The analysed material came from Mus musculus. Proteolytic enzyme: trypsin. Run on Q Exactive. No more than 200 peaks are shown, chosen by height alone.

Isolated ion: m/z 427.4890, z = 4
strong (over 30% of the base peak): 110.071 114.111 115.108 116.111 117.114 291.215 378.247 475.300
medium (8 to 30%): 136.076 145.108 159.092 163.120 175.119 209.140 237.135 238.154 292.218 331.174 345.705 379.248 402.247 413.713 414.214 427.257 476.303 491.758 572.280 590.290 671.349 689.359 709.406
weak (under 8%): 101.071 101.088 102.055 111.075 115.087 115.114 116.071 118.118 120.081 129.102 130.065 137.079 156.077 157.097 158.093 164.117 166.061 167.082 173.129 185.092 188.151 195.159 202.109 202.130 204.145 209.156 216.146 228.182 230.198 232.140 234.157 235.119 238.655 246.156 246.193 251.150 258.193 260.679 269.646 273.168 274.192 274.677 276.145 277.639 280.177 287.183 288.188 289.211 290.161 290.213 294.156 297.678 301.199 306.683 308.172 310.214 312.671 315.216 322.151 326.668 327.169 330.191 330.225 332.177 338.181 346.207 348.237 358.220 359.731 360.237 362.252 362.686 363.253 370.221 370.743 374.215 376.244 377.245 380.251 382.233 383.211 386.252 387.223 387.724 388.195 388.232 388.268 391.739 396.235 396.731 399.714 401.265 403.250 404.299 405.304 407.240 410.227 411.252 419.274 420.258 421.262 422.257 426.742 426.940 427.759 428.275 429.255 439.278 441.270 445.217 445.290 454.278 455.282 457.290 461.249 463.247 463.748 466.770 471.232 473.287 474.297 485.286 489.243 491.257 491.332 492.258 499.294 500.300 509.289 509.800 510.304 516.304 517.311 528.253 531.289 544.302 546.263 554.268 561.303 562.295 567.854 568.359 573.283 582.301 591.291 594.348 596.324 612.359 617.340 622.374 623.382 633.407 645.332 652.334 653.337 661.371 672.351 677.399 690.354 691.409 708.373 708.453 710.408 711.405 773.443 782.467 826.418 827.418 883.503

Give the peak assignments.
  110.071 H immonium
  111.075 H immonium M+1
  114.111 tag reporter
  115.108 tag reporter
  115.114 tag reporter
  116.111 tag reporter
  117.114 tag reporter
  118.118 tag reporter M+1
  129.102 int(VG-CO)
  145.108 whole tag
  157.097 int(VG)
  167.082 int(PS-H2O)
  185.092 int(PS)
  188.151 a1
  209.140 int(VH-CO)
  216.146 b1
  235.119 int(HP)
  237.135 int(VH)
  238.154 y3^2
  238.655 y3^2 M+1
  251.150 int(IH)
  274.192 y1-NH3
  291.215 y1
  292.218 y1 M+1
  294.156 int(HVG)
  297.678 y4-H2O^2
  306.683 y4^2
  308.172 int(GIH)
  322.151 int(HPS)
  331.174 b2
  332.177 b2 M+1
  338.181 int(TVH)
  360.237 y2-H2O
  378.247 y2
  379.248 y2 M+1
  380.251 y2 M+2
  388.195 b3
  391.739 y6^2
  407.240 int(HVGI)
  413.713 b7^2
  414.214 b7^2 M+1
  441.270 y7^2
  457.290 y3-H2O
  461.249 a4
  463.247 b8^2
  463.748 b8^2 M+1
  471.232 b4-H2O
  475.300 y3
  476.303 y3 M+1
  489.243 b4
  491.758 b9^2
  492.258 b9^2 M+1
  509.800 y8^2
  562.295 a5
  572.280 b5-H2O
  573.283 b5-H2O M+1
  590.290 b5
  591.291 b5 M+1
  594.348 y4-H2O
  612.359 y4
  671.349 b6-H2O
  672.351 b6-H2O M+1
  689.359 b6
  782.467 y6
  826.418 b7
  827.418 b7 M+1

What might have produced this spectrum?
  [iTRAQ4plex]-AN[Deamidated]GTTVHVGIHPSK[iTRAQ4plex] - 0.99